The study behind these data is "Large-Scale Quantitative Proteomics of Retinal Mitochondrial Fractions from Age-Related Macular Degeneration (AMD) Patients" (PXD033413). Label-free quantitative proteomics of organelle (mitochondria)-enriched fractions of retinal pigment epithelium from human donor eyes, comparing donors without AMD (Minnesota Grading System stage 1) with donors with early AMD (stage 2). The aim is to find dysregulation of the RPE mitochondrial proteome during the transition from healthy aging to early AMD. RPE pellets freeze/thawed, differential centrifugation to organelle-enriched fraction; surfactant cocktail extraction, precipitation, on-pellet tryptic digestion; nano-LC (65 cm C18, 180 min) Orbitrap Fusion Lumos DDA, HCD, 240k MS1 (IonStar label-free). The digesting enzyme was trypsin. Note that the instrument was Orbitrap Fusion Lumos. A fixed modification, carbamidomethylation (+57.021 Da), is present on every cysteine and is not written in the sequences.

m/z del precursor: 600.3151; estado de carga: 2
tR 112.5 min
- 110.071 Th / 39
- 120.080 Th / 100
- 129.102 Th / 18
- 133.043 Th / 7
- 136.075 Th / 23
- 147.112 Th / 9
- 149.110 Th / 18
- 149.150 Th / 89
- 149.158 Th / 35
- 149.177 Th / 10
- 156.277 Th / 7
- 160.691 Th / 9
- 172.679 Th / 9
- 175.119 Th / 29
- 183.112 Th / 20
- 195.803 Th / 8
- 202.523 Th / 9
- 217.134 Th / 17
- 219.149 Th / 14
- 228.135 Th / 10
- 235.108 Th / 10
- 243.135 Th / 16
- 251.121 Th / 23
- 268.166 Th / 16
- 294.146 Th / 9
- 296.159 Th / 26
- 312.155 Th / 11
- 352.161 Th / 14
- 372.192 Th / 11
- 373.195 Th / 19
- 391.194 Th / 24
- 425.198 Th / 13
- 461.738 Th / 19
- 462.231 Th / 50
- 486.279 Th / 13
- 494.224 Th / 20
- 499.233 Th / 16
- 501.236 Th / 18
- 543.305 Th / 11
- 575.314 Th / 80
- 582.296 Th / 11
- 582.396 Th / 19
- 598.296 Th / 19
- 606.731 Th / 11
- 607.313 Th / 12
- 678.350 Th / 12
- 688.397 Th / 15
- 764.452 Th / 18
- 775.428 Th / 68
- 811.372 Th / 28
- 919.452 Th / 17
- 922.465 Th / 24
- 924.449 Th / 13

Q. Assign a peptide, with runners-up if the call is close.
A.
- (-17.03)-QALESILASER (secure)

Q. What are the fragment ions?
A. 575.314: y5, 775.428: y7, 462.231: y4, 175.119: y1, 296.159: b3, 391.194: y3, 494.224: b5-18, 268.166: a3, 688.397: y6, 425.198: b4, 607.313: b6-18

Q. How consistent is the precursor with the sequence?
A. The calculated m/z equals 600.3170; accordingly, the error equals -3.1 ppm.

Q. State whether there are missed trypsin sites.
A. No missed cleavages.